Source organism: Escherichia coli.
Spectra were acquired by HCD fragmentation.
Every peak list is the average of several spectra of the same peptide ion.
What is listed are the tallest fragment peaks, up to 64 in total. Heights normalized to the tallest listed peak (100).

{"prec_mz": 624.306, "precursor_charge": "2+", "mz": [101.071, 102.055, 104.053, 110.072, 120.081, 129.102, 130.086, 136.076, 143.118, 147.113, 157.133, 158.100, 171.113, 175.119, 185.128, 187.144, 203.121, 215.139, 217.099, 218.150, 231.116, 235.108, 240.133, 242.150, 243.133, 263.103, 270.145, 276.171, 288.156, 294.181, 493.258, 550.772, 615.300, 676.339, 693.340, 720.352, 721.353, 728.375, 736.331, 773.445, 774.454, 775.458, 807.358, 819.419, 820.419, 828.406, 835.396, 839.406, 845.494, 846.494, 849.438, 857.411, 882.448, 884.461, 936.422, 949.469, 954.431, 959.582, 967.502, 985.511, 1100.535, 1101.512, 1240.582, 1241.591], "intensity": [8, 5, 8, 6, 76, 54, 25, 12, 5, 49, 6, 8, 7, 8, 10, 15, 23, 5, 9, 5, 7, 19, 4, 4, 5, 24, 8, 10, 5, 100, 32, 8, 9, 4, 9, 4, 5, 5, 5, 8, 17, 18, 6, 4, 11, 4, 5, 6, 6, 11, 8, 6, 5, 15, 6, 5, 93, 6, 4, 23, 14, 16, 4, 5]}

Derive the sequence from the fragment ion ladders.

Neutral precursor mass: 1246.597 Da, from m/z 624.306 at charge 2+.

For the y series, read from the C-terminus and start from water plus a proton (19.018):
y1 147.113: +128.095 = K
y2 294.181: +147.068 = F
y? 728.375: +434.194 = an unresolved gap
y? 884.461: +156.086 = a gap that fits R, or G + V (order open)
y? 985.511: +101.050 = T
y? 1100.535: +115.024 = D
Subtracting the last y ion from MH+: 147.07 = F

Start at 1.007 (a proton) and follow the b series from the N-terminus:
b2 263.103: +262.096 = a gap that fits D + F, or M + M (order open)
b? 676.339: +413.236 = an unresolved gap
b? 839.406: +163.067 = Y
b? 954.431: +115.025 = D
What remains between the final b ion and the whole peptide (MH+, less water)? 275.16 = a gap that fits F + K (order open)

Given the precursor mass, the b ion at 676.339 and the y ion at 728.375 break bonds that are 156.10 apart: R

Result: FDT[156.086]RYDFK, incomplete where a mass is shown.

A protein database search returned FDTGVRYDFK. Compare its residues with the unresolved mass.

- GV: calculated 156.090, observed 156.086
Calculated mass 1246.598 Da; observed 1246.597 Da.

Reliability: 99%
Identified fragments: imm. F 120.08, y1-18 129.10, y1-17 130.09, imm. Y 136.08, y1 147.11, a2 235.11, b2 263.10, y2-18 276.17, y2 294.18, y8(2+) 493.26, y9(2+) 550.77, prec-18(2+) 615.30, b6 676.34, y5 728.38, b7 839.41, y7 884.46, b8-18 936.42, b8 954.43, y8-18 967.50, y8 985.51, y9 1100.54